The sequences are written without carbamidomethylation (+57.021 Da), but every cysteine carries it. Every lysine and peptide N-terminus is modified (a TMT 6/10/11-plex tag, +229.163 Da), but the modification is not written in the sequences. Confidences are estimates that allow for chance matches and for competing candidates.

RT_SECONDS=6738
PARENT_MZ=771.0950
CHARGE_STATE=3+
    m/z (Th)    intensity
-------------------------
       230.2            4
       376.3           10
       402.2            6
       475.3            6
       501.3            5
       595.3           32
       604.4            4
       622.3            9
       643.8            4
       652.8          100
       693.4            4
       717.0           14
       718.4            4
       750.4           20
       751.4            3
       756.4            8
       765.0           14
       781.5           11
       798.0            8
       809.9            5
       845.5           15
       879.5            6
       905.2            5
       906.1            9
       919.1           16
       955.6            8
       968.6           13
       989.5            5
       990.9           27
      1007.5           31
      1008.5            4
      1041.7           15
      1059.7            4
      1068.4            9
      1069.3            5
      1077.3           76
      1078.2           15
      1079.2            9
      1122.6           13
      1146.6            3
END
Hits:
1. TAVSEKDDQEGAFVK (0.99)
PTMs: only the fixed ones
Molecular formula: C93[13C]12H170N21[15N]3O33
Calculated monoisotopic mass: 2310.2676 Da
Backbone bonds with an ion: 12 of 14
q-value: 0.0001
Organism: Rattus norvegicus
Peptide ends: one end was not made by the enzyme
Order not fixed by the main ion series: S4-E5, K6-D7
Matched peaks: [(376.3, "y1+"), (402.2, "b2+"), (475.3, "y2+"), (501.3, "b3+"), (595.3, "b7++"), (622.3, "y3+"), (643.8, "b8-H2O++"), (652.8, "b8++"), (693.4, "y4+"), (717.0, "b9++"), (750.4, "y5+"), (751.4, "y5+ 13C"), (765.0, "parent-H2O+++"), (781.5, "b10++"), (798.0, "y10++"), (809.9, "b11++"), (845.5, "b12++"), (879.5, "y6+"), (906.1, "y12++"), (919.1, "b13++"), (955.6, "y13++"), (968.6, "b14++"), (989.5, "y7-H2O+"), (990.9, "y14++"), (1007.5, "y7+"), (1008.5, "y7+ 13C"), (1122.6, "y8+")]

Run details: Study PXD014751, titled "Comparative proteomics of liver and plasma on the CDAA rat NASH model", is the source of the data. The specimen is from Rattus norvegicus. Experimental condition: strain: Han Wistar (RjHan:WI); time: 12 weeks on diet; diet: CDAA and CSAA animals mixed in one TMT plex. The peptides come from proteins digested with trypsin. The instrument was Orbitrap Fusion Lumos, and the fragmentation method was CID. The fragment scans are low resolution (about ±0.5 m/z).